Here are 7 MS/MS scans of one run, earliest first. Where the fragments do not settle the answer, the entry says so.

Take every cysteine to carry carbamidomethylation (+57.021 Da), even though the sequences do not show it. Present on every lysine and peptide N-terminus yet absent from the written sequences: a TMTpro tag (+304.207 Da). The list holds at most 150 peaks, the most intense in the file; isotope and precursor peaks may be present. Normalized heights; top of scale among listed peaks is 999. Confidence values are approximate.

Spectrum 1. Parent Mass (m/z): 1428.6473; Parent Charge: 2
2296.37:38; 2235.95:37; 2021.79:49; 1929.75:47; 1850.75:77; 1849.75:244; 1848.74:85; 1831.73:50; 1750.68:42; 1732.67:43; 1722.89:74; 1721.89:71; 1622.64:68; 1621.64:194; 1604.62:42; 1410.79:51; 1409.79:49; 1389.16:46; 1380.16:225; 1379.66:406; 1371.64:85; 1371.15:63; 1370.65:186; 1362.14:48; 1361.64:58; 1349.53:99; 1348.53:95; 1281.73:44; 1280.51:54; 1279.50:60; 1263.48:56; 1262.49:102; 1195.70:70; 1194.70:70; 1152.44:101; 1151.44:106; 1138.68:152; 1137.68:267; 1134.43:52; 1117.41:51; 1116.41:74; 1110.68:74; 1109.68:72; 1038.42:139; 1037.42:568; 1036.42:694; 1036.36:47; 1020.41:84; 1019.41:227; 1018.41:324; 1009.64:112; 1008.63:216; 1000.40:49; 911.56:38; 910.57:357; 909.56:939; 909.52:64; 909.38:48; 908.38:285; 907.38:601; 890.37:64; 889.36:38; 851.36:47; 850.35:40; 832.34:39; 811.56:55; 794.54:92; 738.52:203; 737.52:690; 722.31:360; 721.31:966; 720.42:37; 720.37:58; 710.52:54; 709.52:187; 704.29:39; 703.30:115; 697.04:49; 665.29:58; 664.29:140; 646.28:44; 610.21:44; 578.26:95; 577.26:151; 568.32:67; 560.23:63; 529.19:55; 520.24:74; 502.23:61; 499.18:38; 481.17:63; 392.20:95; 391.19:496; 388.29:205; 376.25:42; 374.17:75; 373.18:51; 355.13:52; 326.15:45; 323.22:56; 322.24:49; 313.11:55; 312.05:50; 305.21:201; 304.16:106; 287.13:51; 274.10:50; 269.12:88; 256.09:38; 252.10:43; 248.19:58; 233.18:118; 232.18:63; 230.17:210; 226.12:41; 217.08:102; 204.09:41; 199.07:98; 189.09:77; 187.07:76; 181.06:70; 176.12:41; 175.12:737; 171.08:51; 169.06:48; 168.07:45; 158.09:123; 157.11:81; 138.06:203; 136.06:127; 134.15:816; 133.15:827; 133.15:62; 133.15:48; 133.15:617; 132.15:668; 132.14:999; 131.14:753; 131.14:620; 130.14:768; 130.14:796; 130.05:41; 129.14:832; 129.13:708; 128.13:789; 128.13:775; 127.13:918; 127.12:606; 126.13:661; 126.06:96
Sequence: KGDVEGSQS[Phospho]QDEGEGSGESER at M+1 - strong, 95%
Share of listed intensity explained: 85% | Observed mass: 2855.280 Da (M+1 peak)
Peak identities:
reporter ion: 132.14
y7: 721.31
b3: 909.56
reporter ion: 127.13
reporter ion: 129.14
reporter ion: 133.15
reporter ion: 134.15
reporter ion: 130.14
reporter ion: 128.13
reporter ion: 128.13
reporter ion: 130.14
reporter ion: 131.14
y1: 175.12
reporter ion: 129.13
y10: 1036.42
b1: 737.52
reporter ion: 132.15
reporter ion: 126.13
reporter ion: 131.14
reporter ion: 133.15
reporter ion: 127.12
y9: 907.38
y10 isotope: 1037.42
y3: 391.19
y7 isotope: 722.31
b3 isotope: 910.57
y10-H2O: 1018.41
y9 isotope: 908.38
b5: 1137.68
y18-H3PO4 isotope: 1849.75
y10-H2O isotope: 1019.41
b4: 1008.63
b1 isotope: 738.52
whole tag: 305.21
a1: 709.52
b5 isotope: 1138.68
y5: 577.26
y6: 664.29
y10 2nd isotope: 1038.42
y1-NH3: 158.09
y7-H2O: 703.30
b4 isotope: 1009.64
y11: 1151.44
y2: 304.16
internal ES: 217.08
y11 isotope: 1152.44
y13-H3PO4 isotope: 1349.53
internal ES-H2O: 199.07
y3 isotope: 392.20
y13-H3PO4: 1348.53
y5 isotope: 578.26
b2: 794.54
y18-H3PO4: 1848.74
y10-H2O 2nd isotope: 1020.41
y1-H2O: 157.11
internal ES-CO: 189.09
y18-H3PO4 2nd isotope: 1850.75
internal EG: 187.07
y3-NH3: 374.17
y4: 520.24
a5 isotope: 1110.68
b11-H3PO4 isotope: 1722.89
a5: 1109.68
b11-H3PO4: 1721.89
b6: 1194.70
b6 isotope: 1195.70
y9-H2O isotope: 890.37
y5-NH3: 560.23
reporter ion: 133.15
y4-H2O: 502.23
y12: 1279.50
y6 isotope: 665.29
a1 isotope: 710.52
y12 isotope: 1280.51
y11-NH3: 1134.43
y2-NH3: 287.13
y3-H2O: 373.18
b8 isotope: 1410.79
internal EGS: 274.10
b8: 1409.79
reporter ion: 133.15
y9 2nd isotope: 909.38
internal EG-H2O: 169.06
y8 isotope: 851.36
b7: 1281.73
y6-H2O: 646.28
y1 isotope: 176.12
y8: 850.35
y7-NH3: 704.29
y8-H2O: 832.34
y9-H2O: 889.36
internal EGS-H2O: 256.09

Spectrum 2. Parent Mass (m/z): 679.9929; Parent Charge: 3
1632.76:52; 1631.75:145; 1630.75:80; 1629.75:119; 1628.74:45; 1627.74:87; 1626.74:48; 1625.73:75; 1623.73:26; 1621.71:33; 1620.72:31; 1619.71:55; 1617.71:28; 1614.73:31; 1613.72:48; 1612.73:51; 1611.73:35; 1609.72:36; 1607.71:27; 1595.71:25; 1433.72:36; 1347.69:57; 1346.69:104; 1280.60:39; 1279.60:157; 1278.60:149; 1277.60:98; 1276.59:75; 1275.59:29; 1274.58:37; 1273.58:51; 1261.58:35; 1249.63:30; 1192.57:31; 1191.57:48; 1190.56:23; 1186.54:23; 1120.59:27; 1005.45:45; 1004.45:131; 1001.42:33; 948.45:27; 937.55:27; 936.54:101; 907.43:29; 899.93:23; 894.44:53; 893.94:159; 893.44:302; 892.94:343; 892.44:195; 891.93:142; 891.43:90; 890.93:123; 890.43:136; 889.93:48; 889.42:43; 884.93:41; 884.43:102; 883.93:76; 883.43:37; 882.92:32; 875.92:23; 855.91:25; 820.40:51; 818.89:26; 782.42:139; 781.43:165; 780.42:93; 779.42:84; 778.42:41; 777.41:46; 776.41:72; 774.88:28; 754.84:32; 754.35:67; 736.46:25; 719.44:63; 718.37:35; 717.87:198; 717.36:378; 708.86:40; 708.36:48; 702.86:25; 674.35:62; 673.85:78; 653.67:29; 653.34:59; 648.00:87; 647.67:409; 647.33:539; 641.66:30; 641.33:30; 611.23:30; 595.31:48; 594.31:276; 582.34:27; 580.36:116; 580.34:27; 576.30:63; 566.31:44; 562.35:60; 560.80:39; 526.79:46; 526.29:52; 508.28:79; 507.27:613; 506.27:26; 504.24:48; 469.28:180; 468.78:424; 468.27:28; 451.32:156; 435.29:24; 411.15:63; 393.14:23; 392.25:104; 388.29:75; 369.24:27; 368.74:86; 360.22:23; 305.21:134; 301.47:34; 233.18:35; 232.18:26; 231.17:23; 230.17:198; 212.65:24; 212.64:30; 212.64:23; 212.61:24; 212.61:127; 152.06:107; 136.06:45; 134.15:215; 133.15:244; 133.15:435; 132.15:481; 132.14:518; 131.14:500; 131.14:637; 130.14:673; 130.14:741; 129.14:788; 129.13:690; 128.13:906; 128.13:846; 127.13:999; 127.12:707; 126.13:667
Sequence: unassigned
Observed mass: 2036.957 Da

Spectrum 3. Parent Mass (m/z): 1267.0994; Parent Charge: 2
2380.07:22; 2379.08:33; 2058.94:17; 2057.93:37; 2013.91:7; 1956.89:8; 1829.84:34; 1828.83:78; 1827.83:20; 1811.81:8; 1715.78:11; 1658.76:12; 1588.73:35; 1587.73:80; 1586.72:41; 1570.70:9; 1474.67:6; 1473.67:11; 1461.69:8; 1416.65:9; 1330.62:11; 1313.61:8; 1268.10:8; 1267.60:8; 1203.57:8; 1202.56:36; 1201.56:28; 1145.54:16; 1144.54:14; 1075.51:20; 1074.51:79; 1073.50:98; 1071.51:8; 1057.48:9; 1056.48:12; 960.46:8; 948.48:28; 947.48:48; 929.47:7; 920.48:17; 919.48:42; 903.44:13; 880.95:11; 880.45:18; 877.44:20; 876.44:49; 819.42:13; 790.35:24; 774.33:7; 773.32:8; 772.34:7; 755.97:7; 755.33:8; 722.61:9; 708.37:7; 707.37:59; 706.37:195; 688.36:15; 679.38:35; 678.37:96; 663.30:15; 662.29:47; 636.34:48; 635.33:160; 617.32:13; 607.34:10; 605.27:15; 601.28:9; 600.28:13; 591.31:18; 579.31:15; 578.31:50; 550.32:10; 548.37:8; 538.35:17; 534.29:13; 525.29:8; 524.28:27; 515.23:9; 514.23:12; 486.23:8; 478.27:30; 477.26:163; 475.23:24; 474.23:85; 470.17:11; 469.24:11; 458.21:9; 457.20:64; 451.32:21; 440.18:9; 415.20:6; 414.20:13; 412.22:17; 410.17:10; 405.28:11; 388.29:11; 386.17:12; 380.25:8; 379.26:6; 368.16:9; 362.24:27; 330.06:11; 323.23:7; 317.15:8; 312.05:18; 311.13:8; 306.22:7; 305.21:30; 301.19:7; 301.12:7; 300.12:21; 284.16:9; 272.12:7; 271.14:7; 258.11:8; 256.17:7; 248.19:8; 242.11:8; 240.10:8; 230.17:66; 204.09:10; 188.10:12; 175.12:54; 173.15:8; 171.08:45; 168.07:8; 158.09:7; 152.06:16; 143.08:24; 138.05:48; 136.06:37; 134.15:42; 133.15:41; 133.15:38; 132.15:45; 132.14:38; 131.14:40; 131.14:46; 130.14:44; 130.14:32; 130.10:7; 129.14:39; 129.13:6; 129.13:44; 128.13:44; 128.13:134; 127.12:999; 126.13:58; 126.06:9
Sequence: GDTGAP[Oxidation]GAP[Oxidation]GSQGAP[Oxidation]GLQGMP[Oxidation]GER - moderate, 75%; or other - very weak, 25%
Observed mass: 2532.184 Da
Peak identities:
reporter ion: 127.12
b5: 706.37
b2: 477.26
b4: 635.33
reporter ion: 128.13
y10: 1073.50
a5: 678.37
y4: 474.23
y10 isotope: 1074.51
y4-NH3: 457.20
b5 isotope: 707.37
reporter ion: 126.13
y1: 175.12
b3: 578.31
b7: 876.44
b8: 947.48
b4 isotope: 636.34
y6: 662.29
reporter ion: 131.14
reporter ion: 132.15
internal P[Oxidation]G: 171.08
reporter ion: 128.13
reporter ion: 130.14
reporter ion: 129.13
reporter ion: 134.15
a8: 919.48
reporter ion: 133.15
y16: 1586.72
reporter ion: 131.14
reporter ion: 129.14
reporter ion: 133.15
reporter ion: 132.14
y12 isotope: 1202.56
a5 isotope: 679.38
reporter ion: 130.14
whole tag: 305.21
b2 isotope: 478.27
b8 isotope: 948.48
y12: 1201.56
b1: 362.24
internal P[Oxidation]G-CO: 143.08
y4 isotope: 475.23
y7: 790.35
internal P[Oxidation]GE: 300.12
b7 isotope: 877.44
y10 2nd isotope: 1075.51
y19: 1827.83
internal P[Oxidation]GLQ: 412.22
a8 isotope: 920.48
y11 isotope: 1145.54
y6 isotope: 663.30
y5: 605.27
b5-H2O: 688.36
b3 isotope: 579.31
y11: 1144.54
b6: 819.42
internal P[Oxidation]GLQGM: 600.28
y8: 903.44
b4-H2O: 617.32
y10-NH3: 1056.48
internal P[Oxidation]GSQ: 386.17
internal P[Oxidation]GSQGA: 514.23
internal P[Oxidation]GLQG: 469.24
y15: 1473.67
a3: 550.32
a4: 607.34
internal P[Oxidation]GLQGM isotope: 601.28
y4-NH3 isotope: 458.21
y14: 1416.65
internal P[Oxidation]GL: 284.16
y10-NH3 isotope: 1057.48
y7-NH3: 773.32
y12 2nd isotope: 1203.57
y9: 960.46
internal P[Oxidation]GS-H2O: 240.10
internal P[Oxidation]GS: 258.11
internal GAP[Oxidation]: 242.11
internal P[Oxidation]GE isotope: 301.12
y1-NH3: 158.09
y7-H2O: 772.34
b5 2nd isotope: 708.37
b8-H2O: 929.47
y7-NH3 isotope: 774.33
whole tag isotope: 306.22
y15 isotope: 1474.67
reporter ion: 129.13

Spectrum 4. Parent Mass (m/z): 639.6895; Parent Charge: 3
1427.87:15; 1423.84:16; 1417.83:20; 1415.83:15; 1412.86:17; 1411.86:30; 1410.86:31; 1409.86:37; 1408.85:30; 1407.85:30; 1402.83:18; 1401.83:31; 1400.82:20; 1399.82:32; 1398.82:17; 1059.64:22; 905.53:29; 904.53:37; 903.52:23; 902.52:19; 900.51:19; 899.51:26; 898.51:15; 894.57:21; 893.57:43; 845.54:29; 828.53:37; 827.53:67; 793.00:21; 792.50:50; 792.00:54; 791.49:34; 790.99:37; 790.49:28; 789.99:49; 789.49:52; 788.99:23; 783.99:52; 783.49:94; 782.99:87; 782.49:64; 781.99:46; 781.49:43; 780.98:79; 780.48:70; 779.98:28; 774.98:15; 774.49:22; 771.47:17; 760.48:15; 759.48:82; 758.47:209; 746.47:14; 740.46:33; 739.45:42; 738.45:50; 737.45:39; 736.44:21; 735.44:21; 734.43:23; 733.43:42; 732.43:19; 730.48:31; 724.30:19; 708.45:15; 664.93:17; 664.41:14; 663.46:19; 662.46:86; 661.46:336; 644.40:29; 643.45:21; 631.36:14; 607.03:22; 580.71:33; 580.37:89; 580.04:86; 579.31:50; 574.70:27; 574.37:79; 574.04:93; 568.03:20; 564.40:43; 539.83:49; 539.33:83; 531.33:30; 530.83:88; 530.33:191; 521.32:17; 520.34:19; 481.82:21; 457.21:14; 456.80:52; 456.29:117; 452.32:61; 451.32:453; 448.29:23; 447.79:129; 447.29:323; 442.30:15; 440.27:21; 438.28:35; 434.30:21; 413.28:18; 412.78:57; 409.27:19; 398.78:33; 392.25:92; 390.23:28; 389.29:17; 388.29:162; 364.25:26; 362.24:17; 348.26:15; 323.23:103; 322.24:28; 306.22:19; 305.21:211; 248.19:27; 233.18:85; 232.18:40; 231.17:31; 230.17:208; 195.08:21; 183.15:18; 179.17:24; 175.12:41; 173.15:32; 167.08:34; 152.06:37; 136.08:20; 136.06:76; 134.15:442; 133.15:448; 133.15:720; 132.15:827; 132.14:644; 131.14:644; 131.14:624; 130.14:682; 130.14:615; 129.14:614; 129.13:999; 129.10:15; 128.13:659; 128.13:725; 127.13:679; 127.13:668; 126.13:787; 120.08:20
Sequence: SKS[Phospho]PS[Phospho]PLK at M+1 - very strong, 98%
Share of listed intensity explained: 74% | Observed mass: 1916.047 Da (M+1 peak)
Peak identities:
reporter ion: 129.13
reporter ion: 132.15
reporter ion: 126.13
reporter ion: 128.13
reporter ion: 133.15
reporter ion: 130.14
reporter ion: 127.13
reporter ion: 127.13
reporter ion: 128.13
reporter ion: 131.14
reporter ion: 132.14
reporter ion: 131.14
reporter ion: 130.14
reporter ion: 129.14
y1: 451.32
reporter ion: 133.15
reporter ion: 134.15
y3: 661.46
b3-H3PO4++: 447.29
whole tag: 305.21
b3-H3PO4++ isotope: 447.79
b1: 392.25
y3 isotope: 662.46
y5-H3PO4: 827.53
y1 isotope: 452.32
b2++: 412.78
b5-H3PO4++: 579.31
b3-H3PO4: 893.57
y2: 564.40
y5-H3PO4 isotope: 828.53
y4-H3PO4: 730.48
a1: 364.25
b3-H3PO4++ 2nd isotope: 448.29
y3-H2O: 643.45
b3-H3PO4 isotope: 894.57
y1-NH3: 434.30
y3 2nd isotope: 663.46
whole tag isotope: 306.22
b2++ isotope: 413.28

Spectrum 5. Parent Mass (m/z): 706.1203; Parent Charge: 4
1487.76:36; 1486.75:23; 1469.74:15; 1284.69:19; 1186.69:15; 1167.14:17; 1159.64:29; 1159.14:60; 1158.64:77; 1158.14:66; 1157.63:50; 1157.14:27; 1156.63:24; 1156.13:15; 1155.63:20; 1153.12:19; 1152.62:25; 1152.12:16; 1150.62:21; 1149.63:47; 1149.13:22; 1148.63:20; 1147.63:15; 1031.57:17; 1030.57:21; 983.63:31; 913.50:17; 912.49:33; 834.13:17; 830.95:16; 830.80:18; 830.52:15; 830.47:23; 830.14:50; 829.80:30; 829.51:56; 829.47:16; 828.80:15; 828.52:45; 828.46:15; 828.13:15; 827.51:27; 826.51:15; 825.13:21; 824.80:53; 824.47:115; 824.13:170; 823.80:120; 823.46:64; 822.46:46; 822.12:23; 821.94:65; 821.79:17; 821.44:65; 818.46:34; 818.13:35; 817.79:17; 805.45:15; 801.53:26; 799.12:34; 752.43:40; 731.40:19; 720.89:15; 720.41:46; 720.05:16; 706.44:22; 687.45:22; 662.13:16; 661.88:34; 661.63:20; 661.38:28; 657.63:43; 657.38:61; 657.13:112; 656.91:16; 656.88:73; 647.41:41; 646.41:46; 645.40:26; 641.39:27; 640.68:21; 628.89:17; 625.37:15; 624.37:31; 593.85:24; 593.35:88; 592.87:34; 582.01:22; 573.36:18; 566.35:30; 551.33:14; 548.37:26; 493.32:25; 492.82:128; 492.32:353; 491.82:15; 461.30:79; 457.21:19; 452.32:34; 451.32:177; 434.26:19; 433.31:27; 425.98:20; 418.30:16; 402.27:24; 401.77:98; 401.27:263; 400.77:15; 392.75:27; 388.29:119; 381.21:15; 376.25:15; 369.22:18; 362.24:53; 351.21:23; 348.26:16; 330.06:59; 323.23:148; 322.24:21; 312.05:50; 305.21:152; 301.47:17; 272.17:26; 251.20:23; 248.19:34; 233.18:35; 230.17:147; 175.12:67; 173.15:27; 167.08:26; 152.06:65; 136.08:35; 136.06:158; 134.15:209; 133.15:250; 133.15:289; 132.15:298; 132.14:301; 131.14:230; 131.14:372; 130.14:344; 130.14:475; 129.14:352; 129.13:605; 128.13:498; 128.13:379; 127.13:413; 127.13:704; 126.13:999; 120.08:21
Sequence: GVYQKAS[Phospho]DSDLS[Phospho]PPRK at M+1 - strong, 90%
Share of listed intensity explained: 69% | Observed mass: 2820.452 Da (M+1 peak)
Peak identities:
reporter ion: 126.13
reporter ion: 127.13
reporter ion: 129.13
reporter ion: 128.13
reporter ion: 130.14
reporter ion: 127.13
reporter ion: 128.13
reporter ion: 131.14
y6-H3PO4++: 492.32
reporter ion: 129.14
reporter ion: 130.14
reporter ion: 132.14
reporter ion: 132.15
reporter ion: 133.15
y4++: 401.27
reporter ion: 133.15
reporter ion: 131.14
reporter ion: 134.15
y1: 451.32
whole tag: 305.21
y6-H3PO4++ isotope: 492.82
y4++ isotope: 401.77
y8-H3PO4++: 593.35
b2: 461.30
b10-H3PO4++: 821.44
b10-H3PO4++ isotope: 821.94
b1: 362.24
b8-H3PO4++: 720.41
b4: 752.43
imm. Y: 136.08
b5++: 592.87
y1 isotope: 452.32
y6-H3PO4: 983.63
b3: 624.37
a2: 433.31
y4-NH3++: 392.75
y4: 801.53
y6-H3PO4++ 2nd isotope: 493.32
y4++ 2nd isotope: 402.27
y8-H3PO4++ isotope: 593.85
internal PPR: 351.21
y3-NH3: 687.45
b3 isotope: 625.37

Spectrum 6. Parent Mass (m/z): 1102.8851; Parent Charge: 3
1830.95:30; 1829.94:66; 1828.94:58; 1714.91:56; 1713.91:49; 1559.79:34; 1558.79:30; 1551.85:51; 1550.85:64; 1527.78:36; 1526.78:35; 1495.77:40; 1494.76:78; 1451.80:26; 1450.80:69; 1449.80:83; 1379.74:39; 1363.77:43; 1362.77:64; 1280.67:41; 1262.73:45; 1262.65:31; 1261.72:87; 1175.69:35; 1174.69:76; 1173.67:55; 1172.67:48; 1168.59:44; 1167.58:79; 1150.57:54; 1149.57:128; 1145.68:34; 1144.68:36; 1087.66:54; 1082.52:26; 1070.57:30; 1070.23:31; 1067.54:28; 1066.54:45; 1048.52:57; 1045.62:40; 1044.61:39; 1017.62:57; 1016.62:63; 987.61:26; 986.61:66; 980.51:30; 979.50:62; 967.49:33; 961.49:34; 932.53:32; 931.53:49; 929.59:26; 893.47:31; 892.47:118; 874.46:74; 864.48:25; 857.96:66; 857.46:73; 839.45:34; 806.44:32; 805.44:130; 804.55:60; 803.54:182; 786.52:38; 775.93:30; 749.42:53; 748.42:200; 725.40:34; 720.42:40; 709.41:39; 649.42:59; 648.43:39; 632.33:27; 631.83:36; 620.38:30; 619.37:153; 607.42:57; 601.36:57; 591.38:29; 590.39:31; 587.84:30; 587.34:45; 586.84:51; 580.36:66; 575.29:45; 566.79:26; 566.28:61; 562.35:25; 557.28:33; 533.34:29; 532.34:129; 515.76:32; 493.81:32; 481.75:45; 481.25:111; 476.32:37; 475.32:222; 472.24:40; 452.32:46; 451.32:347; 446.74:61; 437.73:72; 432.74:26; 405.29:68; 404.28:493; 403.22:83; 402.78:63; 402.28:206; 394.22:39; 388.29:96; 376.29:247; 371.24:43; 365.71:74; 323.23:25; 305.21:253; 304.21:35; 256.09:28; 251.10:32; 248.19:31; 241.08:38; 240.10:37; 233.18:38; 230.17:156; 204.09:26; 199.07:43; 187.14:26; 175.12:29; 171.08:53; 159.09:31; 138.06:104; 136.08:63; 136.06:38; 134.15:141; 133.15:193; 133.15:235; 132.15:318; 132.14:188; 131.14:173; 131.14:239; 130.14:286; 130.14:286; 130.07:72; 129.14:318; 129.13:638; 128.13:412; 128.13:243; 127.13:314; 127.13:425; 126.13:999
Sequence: VAGSEGSSSTLVDYTSTSSTGGS[Phospho]PVRK at M+1 - very strong, 99%
Share of listed intensity explained: 80% | Observed mass: 3305.633 Da (M+1 peak)
Peak identities:
reporter ion: 126.13
reporter ion: 129.13
b1: 404.28
reporter ion: 127.13
reporter ion: 128.13
y1: 451.32
reporter ion: 129.14
reporter ion: 132.15
reporter ion: 127.13
reporter ion: 130.14
reporter ion: 130.14
whole tag: 305.21
a1: 376.29
reporter ion: 128.13
reporter ion: 131.14
reporter ion: 133.15
b2: 475.32
y4++: 402.28
b5: 748.42
reporter ion: 133.15
reporter ion: 132.14
y4: 803.54
reporter ion: 131.14
b4: 619.37
reporter ion: 134.15
b6: 805.44
b3: 532.34
b10-H2O: 1149.57
b7: 892.47
y10-H3PO4: 1261.72
y12-H3PO4: 1449.80
b10: 1167.58
b13: 1494.76
y9-H3PO4: 1174.69
b7-H2O: 874.46
y14-H3PO4++: 857.46
y12-H3PO4 isotope: 1450.80
b1 isotope: 405.29
y15-H3PO4 isotope: 1829.94
y7-H3PO4: 986.61
y14-H3PO4++ isotope: 857.96
y11-H3PO4: 1362.77
y13-H3PO4: 1550.85
y4++ isotope: 402.78
imm. Y: 136.08
b8: 979.50
y4 isotope: 804.55
y15-H3PO4: 1828.94
b9-H2O: 1048.52
b4-H2O: 601.36
y2: 607.42
y14-H3PO4 isotope: 1714.91
b10-H2O isotope: 1150.57
y8-H3PO4: 1087.66
b5 isotope: 749.42
y13-H3PO4 isotope: 1551.85
y14-H3PO4: 1713.91
y1 isotope: 452.32
b9: 1066.54
y10-H3PO4 isotope: 1262.73
b10 isotope: 1168.59
y11-H3PO4 isotope: 1363.77
b11: 1280.67
b13 isotope: 1495.77
a5: 720.42
b12: 1379.74
y4-NH3: 786.52
b2 isotope: 476.32
y2++: 304.21
y9-H3PO4 isotope: 1175.69
b8-H2O: 961.49
y12-H3PO4++: 725.40
y7-H3PO4++: 493.81
b6 isotope: 806.44
y2-NH3: 590.39
b7 isotope: 893.47
b11-H2O: 1262.65
y15-H3PO4 2nd isotope: 1830.95
b4 isotope: 620.38
b8 isotope: 980.51
y13-H3PO4++: 775.93
a4: 591.38
b3 isotope: 533.34
b9 isotope: 1067.54
y12-H3PO4 2nd isotope: 1451.80
y6-H3PO4: 929.59
y7-H3PO4 isotope: 987.61
a7: 864.48

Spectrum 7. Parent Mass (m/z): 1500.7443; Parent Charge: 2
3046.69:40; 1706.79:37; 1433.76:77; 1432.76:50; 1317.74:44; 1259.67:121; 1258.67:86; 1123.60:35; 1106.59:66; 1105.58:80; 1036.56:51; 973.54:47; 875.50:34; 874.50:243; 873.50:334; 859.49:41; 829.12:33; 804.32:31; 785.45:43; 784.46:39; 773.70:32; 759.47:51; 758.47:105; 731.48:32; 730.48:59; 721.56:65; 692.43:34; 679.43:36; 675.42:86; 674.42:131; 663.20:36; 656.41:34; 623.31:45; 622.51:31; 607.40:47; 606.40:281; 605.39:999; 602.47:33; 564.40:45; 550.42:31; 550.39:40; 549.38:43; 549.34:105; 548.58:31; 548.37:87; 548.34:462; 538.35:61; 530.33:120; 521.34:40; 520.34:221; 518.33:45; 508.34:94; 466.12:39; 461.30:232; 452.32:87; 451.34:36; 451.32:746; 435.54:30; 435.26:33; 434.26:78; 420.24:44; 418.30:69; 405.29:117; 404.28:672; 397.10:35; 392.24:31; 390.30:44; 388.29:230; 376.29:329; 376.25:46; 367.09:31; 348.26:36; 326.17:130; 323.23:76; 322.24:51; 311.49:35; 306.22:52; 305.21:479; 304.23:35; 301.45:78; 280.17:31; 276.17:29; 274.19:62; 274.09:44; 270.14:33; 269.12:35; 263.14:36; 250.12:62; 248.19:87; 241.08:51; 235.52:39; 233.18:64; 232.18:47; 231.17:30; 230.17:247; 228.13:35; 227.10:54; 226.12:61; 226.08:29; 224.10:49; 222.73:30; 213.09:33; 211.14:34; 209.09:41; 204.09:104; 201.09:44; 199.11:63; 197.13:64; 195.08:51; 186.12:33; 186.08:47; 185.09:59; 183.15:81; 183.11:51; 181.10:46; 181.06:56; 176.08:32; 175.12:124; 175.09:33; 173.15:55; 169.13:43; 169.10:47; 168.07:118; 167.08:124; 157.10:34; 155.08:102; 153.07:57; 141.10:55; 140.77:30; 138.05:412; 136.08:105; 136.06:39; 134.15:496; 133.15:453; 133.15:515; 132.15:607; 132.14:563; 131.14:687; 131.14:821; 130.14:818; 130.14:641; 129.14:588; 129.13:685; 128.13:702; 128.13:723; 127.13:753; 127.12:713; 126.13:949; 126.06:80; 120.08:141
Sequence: VGSPLDYS[Phospho]LVDLPSTNGQS[Phospho]PGK at M+1 - strong, 95%
Share of listed intensity explained: 78% | Observed mass: 2999.474 Da (M+1 peak)
Peak identities:
y3: 605.39
reporter ion: 126.13
reporter ion: 131.14
reporter ion: 130.14
reporter ion: 127.13
y1: 451.32
reporter ion: 128.13
reporter ion: 127.12
reporter ion: 128.13
reporter ion: 131.14
reporter ion: 129.13
b1: 404.28
reporter ion: 130.14
reporter ion: 132.15
reporter ion: 129.14
reporter ion: 132.14
reporter ion: 133.15
reporter ion: 134.15
whole tag: 305.21
b3: 548.34
reporter ion: 133.15
b6: 873.50
a1: 376.29
y3 isotope: 606.40
b6 isotope: 874.50
b2: 461.30
a3: 520.34
y4-H3PO4: 674.42
internal PLD: 326.17
internal SP-H2O: 167.08
y10-H3PO4 isotope: 1259.67
b3-H2O: 530.33
b1 isotope: 405.29
imm. Y: 136.08
b3 isotope: 549.34
b5: 758.47
internal PG: 155.08
y2: 508.34
y1 isotope: 452.32
y4-H3PO4 isotope: 675.42
y10-H3PO4: 1258.67
internal PL-CO: 183.15
b8-H3PO4: 1105.58
b11-H3PO4 isotope: 1433.76
b8-H3PO4 isotope: 1106.59
internal SP: 185.09
a5: 730.48
whole tag isotope: 306.22
b7: 1036.56
b5 isotope: 759.47
b11-H3PO4: 1432.76
y3 2nd isotope: 607.40
y7-H3PO4: 973.54
b10-H3PO4: 1317.74
y6-H3PO4: 859.49
a3 isotope: 521.34
internal SP-CO: 157.10
b6 2nd isotope: 875.50
internal PL: 211.14
a5 isotope: 731.48

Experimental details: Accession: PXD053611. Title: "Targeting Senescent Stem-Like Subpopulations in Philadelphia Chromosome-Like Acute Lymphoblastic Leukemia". Sample origin: Mus musculus. The study looks for mechanisms of therapeutic escape in CRLF2-rearranged Ph-like acute lymphoblastic leukemia patient-derived xenografts treated in vivo with the JAK inhibitor ruxolitinib. Leukemia cells harvested at five treatment timepoints from two xenograft models were combined in one TMT16 phosphoproteomics pool. The pool was fractionated, and each run is one fraction. Recorded for this sample: run type: fraction series; material: leukemia cells from xenograft; health: CRLF2-rearranged Ph-like B-cell acute lymphoblastic leukemia; treatment: ruxolitinib in vivo; extract: TiO2 phosphopeptide enrichment; mixed channels: ruxolitinib 0, 3, 7, 28, 56 days in two xenograft models; fraction: 7. The enzyme used for digestion was trypsin. Mass spectrometer: Q Exactive HF. Fragmentation method: HCD.